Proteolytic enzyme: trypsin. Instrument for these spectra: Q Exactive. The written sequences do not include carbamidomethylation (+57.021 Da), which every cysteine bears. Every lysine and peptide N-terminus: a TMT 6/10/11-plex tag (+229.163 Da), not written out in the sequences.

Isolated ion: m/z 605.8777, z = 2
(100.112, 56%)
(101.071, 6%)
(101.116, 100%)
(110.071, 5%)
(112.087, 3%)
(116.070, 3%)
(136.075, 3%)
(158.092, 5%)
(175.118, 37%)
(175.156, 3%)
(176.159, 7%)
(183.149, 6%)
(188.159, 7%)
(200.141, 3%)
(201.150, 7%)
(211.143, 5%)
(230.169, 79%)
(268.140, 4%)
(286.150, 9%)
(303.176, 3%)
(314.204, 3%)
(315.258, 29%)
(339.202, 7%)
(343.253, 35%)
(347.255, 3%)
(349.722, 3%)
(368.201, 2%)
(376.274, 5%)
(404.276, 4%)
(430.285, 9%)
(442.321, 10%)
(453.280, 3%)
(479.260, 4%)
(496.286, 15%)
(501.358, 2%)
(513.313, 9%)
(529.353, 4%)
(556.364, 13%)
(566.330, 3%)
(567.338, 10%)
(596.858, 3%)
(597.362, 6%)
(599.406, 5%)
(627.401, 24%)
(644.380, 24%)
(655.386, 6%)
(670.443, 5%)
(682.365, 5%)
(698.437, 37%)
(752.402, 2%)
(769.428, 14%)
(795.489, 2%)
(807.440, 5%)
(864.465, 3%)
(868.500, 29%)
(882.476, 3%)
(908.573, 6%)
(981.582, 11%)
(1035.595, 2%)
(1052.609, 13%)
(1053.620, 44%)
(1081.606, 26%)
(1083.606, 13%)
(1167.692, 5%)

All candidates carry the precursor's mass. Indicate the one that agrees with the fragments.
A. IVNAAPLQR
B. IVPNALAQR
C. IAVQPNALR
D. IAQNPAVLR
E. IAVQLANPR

(A)
Counting the matched b and y ions gives 13 for A, 7 for B, 3 for C, 3 for D and 3 for E.

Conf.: confident
Annotation:
ion	m/z
immonium Q	101.071
immonium R-NH3	112.087
y1-NH3	158.092
y1	175.118
intact tag	230.169
y2-NH3	286.150
y2	303.176
a1	315.258
PLQ internal	339.202
b1	343.253
b2	442.321
y4-NH3	496.286
y4	513.313
b3	556.364
precursor-NH3^2	597.362
a4	599.406
b4	627.401
y6	655.386
a5	670.443
b5	698.437
y7-NH3	752.402
y7	769.428
b6	795.489
y8	868.500
b7	908.573